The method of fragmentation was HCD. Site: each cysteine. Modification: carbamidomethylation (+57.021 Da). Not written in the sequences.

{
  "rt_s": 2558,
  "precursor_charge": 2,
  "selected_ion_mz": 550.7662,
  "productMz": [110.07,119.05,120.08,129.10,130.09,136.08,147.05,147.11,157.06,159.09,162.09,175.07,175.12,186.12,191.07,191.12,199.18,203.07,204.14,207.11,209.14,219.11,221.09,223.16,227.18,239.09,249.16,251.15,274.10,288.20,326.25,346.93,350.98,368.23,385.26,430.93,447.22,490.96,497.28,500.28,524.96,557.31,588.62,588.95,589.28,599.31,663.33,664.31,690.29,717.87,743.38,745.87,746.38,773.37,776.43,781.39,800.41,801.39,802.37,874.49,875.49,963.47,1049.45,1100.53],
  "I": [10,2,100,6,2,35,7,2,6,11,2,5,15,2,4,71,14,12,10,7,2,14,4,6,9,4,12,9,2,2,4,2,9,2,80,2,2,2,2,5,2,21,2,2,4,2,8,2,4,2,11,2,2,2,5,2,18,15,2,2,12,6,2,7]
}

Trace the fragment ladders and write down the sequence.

The precursor sits at m/z 550.7662 with charge 2+, so the neutral mass is 1099.518 Da.

In the y series, reading runs from the C-terminus and begins at water plus a proton (19.018):
y1 175.12: +156.10 = R
y2 288.20: +113.08 = L/I
y3 385.26: +97.06 = P
y4 500.28: +115.02 = D
y5 557.31: +57.03 = G
y6 743.38: +186.07 = W
y7 800.41: +57.03 = G
y8 963.47: +163.06 = Y
From the last y ion to the intact peptide (MH+): 137.06 = H

The peptide matched here is HYGWGDPIR; its mass is calculated as 1099.520 Da. Telling L from I takes more than these masses.

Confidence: 99%
Fragment ions:
ion	m/z
imm(H)	110.07
imm(Y)	136.08
imm(W)	159.09
y1	175.12
y2	288.20
y3-NH3	368.23
y3	385.26
y4	500.28
y5	557.31
y6	743.38
y7	800.41
y8	963.47
precursor	1100.53